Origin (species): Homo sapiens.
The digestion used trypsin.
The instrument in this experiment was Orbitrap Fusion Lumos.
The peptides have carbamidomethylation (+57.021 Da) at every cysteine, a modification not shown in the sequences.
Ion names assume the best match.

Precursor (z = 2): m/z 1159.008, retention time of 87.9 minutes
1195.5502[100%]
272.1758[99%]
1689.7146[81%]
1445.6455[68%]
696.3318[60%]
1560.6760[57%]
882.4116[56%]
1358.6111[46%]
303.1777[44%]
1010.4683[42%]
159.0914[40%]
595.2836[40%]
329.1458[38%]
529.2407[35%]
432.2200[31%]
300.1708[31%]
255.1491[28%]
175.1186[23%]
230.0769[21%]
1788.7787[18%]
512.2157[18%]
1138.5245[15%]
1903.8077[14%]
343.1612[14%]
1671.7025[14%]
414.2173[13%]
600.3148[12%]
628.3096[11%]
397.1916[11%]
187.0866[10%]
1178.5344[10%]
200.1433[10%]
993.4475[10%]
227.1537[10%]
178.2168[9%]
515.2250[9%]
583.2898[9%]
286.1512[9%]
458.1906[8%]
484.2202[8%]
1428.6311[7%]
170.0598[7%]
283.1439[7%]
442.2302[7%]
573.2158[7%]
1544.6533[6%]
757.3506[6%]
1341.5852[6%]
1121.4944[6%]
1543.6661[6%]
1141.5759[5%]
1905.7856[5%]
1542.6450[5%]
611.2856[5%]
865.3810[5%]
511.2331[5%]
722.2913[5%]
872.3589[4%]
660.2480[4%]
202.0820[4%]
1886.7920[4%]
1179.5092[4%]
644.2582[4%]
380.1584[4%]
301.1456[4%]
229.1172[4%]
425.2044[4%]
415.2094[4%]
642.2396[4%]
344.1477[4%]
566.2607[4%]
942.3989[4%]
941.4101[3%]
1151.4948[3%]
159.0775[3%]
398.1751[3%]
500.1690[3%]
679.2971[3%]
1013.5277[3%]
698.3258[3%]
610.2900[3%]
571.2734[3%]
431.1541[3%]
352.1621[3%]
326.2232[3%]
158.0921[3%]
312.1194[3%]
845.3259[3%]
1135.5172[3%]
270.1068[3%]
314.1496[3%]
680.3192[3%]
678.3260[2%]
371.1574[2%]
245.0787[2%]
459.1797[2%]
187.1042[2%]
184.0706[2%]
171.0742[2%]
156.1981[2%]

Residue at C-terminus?
Arginine (R)

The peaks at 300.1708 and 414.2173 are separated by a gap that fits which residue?
Peak-to-peak difference 114.0465; matches asparagine (N), residue mass 114.0429.

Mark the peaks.
mz,ion
158.09,y_1-NH3
159.09,Imm-W
175.12,y_1
202.08,internal-ND-CO
229.12,internal-VE
230.08,internal-ND
245.08,internal-ED
272.18,a_2
286.15,y_2-NH3
300.17,b_2
303.18,y_2
329.15,internal-NDV
343.16,internal-IND
344.15,internal-DVE
397.19,b_3-NH3
414.22,b_3
432.22,y_3
442.23,internal-INDV
458.19,internal-NDVE
511.23,b_4-H2O
512.22,b_4-NH3
529.24,b_4
595.28,y_4
600.31,a_5
611.29,b_5-NH3
628.31,b_5
678.33,y_5-H2O
696.33,y_5
757.35,b_6
865.38,y_6-NH3
882.41,y_6
993.45,y_7-NH3
1010.47,y_7
1121.49,y_8-NH3
1138.52,y_8
1195.55,y_9
1341.59,y_10-NH3
1358.61,y_10
1428.63,y_11-NH3
1445.65,y_11
1560.68,y_12
1671.70,y_13-H2O
1689.71,y_13
1788.78,y_14
1886.79,y_15-NH3
1903.81,y_15

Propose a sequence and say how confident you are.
{"WINDVEDSYGQQWTYEQR": 0.99}

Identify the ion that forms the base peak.
m/z 1195.5502 corresponds to y_9, i.e. the last 9 residues (GQQWTYEQR), charge 1+.

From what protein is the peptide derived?
Sodium/potassium-transporting ATPase subunit alpha-1 (ATP1A1, P05023), residues 894 to 911.

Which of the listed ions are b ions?
b2, b3, b4, b5 and b6.

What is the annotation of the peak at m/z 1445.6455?
The peak at m/z 1445.6455 is y_11: the last 11 residues (SYGQQWTYEQR), charge 1+.